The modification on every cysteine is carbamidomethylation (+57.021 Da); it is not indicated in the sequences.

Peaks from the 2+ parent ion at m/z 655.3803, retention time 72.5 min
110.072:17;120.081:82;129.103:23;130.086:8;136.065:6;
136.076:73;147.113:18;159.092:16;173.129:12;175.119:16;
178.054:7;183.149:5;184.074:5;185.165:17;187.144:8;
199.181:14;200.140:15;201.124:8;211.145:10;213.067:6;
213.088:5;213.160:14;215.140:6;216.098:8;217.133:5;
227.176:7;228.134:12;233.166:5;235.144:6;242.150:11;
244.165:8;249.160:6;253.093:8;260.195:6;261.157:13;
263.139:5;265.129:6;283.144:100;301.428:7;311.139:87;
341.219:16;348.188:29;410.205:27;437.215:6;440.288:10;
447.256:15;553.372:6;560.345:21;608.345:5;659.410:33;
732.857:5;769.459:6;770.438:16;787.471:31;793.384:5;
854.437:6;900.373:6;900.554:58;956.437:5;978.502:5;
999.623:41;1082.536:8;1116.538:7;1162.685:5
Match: FYVIQVLVSGGK - 0.99
Modifications: none; Elemental formula: C63H100N14O16; Backbone bonds with an ion: 10 of 11; Source protein: Poly [ADP-ribose] polymerase (parp3, Q7ZVB0); Position in protein: 83-94; Taxon: Danio rerio; Precursor neutral mass: 1308.746 Da
Annotated peaks: 120.081 is imm(F) | 129.103 is y1-H2O | 130.086 is y1-NH3 | 136.076 is imm(Y) | 147.113 is y1 | 185.165 is int VI-CO | 200.140 is int QV-CO | 213.160 is int VI | 228.134 is int QV | 235.144 is int YV-CO | 242.150 is int IQ | 261.157 is y3 | 263.139 is int YV | 283.144 is a2 | 311.139 is b2 | 341.219 is int VIQ | 348.188 is y4 | 410.205 is b3 | 440.288 is int VIQV | 447.256 is y5 | 560.345 is y6 | 659.410 is y7 | 769.459 is y8-H2O | 770.438 is y8-NH3 | 787.471 is y8 | 900.554 is y9 | 999.623 is y10 | 1162.685 is y11

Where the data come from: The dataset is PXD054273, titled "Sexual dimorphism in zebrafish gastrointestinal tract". Organism: Danio rerio. Recorded for this sample: material: gastrointestinal tract. For digestion, trypsin was used. The instrument in this experiment was Q Exactive HF; ions were fragmented by HCD.